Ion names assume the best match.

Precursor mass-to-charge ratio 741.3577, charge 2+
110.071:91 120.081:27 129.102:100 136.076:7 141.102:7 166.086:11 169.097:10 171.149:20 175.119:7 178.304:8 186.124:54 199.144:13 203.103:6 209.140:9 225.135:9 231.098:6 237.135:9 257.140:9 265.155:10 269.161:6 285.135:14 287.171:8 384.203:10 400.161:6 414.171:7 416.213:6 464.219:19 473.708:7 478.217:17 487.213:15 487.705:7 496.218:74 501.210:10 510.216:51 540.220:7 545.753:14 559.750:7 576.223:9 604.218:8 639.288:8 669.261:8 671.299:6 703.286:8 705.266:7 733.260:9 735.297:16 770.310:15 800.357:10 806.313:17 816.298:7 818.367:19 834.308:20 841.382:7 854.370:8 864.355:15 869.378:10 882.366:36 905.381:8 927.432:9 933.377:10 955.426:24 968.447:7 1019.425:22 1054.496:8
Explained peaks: imm(H) 110.071, imm(F) 120.081, y1 166.086, b2-NH3 169.097, b2 186.124, y2 265.155, b3-H2O 269.161, b3 287.171, internal FHV 384.203, internal DFH 400.161, b4 416.213, b9-H2O^2 501.210, b9^2 510.216, b10^2 559.750, b7-CH4SO 671.299, b7 735.297, b8-CH4SO 818.367, a8 854.370, b8-H2O 864.355, b8 882.366, b9-CH4SO 955.426, b9 1019.425, b10-CH4SO 1054.496
Plausible peptides:
- GKTEGM(+15.99)DFHVVVF - firm
Formula: C67H100N16O20S | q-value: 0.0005 | Cleavage: one end was not made by the enzyme

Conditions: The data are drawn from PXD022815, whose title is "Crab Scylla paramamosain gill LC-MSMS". Organism: Scylla paramamosain. Digestion of the proteins employed trypsin. Instrument: Orbitrap Fusion Lumos; fragmentation: HCD.